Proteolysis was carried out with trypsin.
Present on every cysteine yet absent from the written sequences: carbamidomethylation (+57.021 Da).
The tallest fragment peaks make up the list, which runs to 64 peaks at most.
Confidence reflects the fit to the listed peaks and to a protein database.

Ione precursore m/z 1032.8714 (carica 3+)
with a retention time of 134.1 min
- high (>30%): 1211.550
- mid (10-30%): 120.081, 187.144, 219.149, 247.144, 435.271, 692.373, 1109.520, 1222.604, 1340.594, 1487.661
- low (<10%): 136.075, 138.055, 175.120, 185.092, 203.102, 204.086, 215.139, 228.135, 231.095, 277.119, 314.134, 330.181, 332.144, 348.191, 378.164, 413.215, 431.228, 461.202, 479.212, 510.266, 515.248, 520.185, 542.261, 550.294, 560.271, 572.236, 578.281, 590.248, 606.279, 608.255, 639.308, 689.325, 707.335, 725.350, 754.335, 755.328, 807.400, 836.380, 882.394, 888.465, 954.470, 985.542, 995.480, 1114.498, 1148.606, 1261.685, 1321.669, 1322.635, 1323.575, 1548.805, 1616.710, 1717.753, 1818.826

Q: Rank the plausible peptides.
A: TIATSQNRIYLTADNLVLNLQDESFTR
Est. probability: 0.99
Next best: none

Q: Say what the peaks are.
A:
120.08  imm. F
136.08  imm. Y
175.12  y1
187.14  a2
215.14  b2
510.27  y4
639.31  y5
754.34  y6
882.39  y7
888.47  b16++
985.54  b9
995.48  y8
1109.52  y9
1148.61  b10
1222.60  y10
1261.69  b11
1321.67  y11
1548.81  b14
Probably mixed in: FVTTEFEPCFDAADFIR (2+), giving b2 247.14, b3 348.19, y3 435.27, y4 550.29, b5 578.28, y6 692.37, b6 725.35, y7 807.40, y8 954.47, y9 1114.50, y10 1211.55, y11 1340.59, y12 1487.66, y13 1616.71, y14 1717.75